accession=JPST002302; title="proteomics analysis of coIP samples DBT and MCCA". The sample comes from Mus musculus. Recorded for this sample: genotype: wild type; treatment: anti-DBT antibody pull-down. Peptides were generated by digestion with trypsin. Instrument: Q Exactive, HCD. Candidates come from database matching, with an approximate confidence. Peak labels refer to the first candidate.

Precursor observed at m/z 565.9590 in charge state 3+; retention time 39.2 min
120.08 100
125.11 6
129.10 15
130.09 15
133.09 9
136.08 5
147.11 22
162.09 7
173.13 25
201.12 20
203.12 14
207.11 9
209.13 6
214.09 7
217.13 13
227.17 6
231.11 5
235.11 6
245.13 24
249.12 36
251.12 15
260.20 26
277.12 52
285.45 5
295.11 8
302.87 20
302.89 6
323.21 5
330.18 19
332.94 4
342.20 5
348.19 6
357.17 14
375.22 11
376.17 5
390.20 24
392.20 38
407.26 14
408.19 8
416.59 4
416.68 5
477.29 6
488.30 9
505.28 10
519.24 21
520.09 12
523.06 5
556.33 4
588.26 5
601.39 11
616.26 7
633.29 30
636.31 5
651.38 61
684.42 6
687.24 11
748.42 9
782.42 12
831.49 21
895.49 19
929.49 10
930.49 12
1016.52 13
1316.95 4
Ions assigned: 147.11 = y1; 260.20 = y2; 375.22 = y3; 488.30 = y4; 601.39 = y5; 748.42 = y6; 895.49 = y7; 277.12 = b2; 390.20 = b3; 519.24 = b4; 633.29 = b5; 129.10 = y1-H2O; 130.09 = y1-NH3; 684.42 = y6-CH4SO; 831.49 = y7-CH4SO; 616.26 = b5-NH3; 249.12 = a2; 227.17 = int. LL; 295.11 = int. FM(ox); 342.20 = int. LLD; 357.17 = int. LEN; 408.19 = int. FM(ox)L; 120.08 = imm(F); 136.08 = imm(Y)
ID: (+26)-SYLENPAFM(ox)LLDLK, probability 0.85
Theoretical neutral mass: 1694.8589 Da; Mass error: -2.2 ppm; Share of listed intensity explained: 51%; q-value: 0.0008; Precursor neutral mass: 1694.855 Da; Residues whose order the peaks leave open: S1-Y2, P6-A7